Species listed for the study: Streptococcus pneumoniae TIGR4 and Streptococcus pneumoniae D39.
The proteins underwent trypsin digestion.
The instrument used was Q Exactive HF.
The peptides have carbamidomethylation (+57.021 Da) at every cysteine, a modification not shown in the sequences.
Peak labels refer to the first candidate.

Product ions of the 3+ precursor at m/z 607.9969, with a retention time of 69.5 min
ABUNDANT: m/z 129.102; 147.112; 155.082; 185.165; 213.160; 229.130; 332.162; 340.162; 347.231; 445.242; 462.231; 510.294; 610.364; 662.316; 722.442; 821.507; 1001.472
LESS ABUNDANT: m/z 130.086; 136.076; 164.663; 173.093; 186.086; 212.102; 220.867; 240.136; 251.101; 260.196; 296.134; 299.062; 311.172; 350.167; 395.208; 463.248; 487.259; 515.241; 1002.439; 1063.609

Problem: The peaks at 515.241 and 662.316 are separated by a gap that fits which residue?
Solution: Observed difference: 147.075. Matching residue: phenylalanine (F). Residue mass: 147.068.

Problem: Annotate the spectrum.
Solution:
147.112,y1 +K
260.196,y2 +L
347.231,y3 +S
510.294,y4 +Y
722.442,y6 +IV
821.507,y7 +V
1063.609,y10 +GGQ
515.241,b5
662.316,b6 +F
1001.472,b10
129.102,y1-H2O
130.086,y1-NH3
311.172,b3-H2O
173.093,a2
155.082,internal PG
185.165,internal VI-CO
186.086,internal GQ
212.102,internal PGG
213.160,internal VI
251.101,internal YS
340.162,internal PGGQ
462.231,internal KGEF
136.076,imm Y

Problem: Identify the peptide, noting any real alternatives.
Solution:
#1 AEKGEFPGGQVIVYSLK, probability 99%